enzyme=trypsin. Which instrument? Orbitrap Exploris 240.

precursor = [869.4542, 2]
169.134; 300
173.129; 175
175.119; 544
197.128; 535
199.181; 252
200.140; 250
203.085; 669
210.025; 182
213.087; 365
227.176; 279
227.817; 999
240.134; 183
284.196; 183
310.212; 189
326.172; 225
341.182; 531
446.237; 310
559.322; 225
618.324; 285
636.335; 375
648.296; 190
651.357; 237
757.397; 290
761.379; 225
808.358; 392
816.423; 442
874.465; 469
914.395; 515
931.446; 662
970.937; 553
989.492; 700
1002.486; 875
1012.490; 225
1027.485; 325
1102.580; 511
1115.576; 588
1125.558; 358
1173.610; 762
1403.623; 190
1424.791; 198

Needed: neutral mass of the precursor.
From (m/z − 1.00728) × 2 we get 1736.894 Da.

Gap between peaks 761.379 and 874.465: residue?
The interval measures 113.086 and matches leucine or isoleucine (L/I), residue mass 113.084.

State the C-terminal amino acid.
Arginine, symbol R.

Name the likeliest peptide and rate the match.
(-17.03)-QLPDKAIDLIDEAASR
P(correct): 0.99

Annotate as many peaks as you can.
175.119 is y1, 197.128 is a2, 326.172 is internal LPD, 341.182 is internal PDK, 618.324 is b6-H2O, 636.335 is b6, 648.296 is y6, 651.357 is y12 2+, 757.397 is y14 2+, 761.379 is y7, 874.465 is y8, 989.492 is y9, 1102.580 is y10, 1173.610 is y11

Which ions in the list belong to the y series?
y1, y6, y7, y8, y9, y10, y11, y12 and y14.

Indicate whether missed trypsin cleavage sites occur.
Cleavage was missed after K5, for a total of 1.